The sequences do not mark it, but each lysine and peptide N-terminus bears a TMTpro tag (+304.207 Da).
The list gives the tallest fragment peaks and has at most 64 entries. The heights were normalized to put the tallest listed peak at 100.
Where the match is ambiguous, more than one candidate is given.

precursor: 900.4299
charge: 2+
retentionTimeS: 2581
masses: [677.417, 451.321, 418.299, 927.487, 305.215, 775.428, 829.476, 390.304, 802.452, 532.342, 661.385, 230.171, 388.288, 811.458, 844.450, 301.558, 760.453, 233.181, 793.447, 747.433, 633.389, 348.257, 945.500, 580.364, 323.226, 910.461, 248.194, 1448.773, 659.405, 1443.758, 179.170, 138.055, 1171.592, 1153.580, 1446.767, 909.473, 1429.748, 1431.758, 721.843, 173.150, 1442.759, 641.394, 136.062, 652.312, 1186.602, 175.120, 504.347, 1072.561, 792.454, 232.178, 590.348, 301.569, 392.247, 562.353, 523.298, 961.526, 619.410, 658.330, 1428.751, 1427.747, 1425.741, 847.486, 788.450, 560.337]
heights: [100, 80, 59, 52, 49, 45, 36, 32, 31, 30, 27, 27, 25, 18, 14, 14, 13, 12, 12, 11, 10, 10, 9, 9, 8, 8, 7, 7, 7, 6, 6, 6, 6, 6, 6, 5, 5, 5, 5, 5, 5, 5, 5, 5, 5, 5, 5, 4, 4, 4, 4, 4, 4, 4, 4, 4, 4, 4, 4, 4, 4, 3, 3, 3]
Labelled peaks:
677.417 → y3
451.321 → y1
418.299 → b1
305.215 → cleaved tag
775.428 → b4
390.304 → a1
532.342 → b2
661.385 → b3
844.450 → b5-H3PO4
760.453 → y4-H3PO4
747.433 → a4
633.389 → a3
580.364 → y2
659.405 → y3-H2O
504.347 → a2
562.353 → y2-H2O
Candidates, best first: {"LNENS[Phospho]T[Phospho]PEK": "very strong, 99%"}
Chemical formula: C58[13C]14H122N14[15N]4O30P2; Theoretical neutral mass: 1798.8401 Da; From protein: Sodium channel protein type 2 subunit alpha (Scn2a, B1AWN6); Position in protein: 1955-1963; Species: Mus musculus; Precursor neutral mass: 1798.845 Da; Order not fixed by the main ion series: S5-T6

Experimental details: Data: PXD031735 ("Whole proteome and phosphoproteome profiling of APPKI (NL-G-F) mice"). The sample comes from Mus musculus. The enzyme used for digestion was trypsin. Mass spectrometer Q Exactive HF, fragmentation HCD.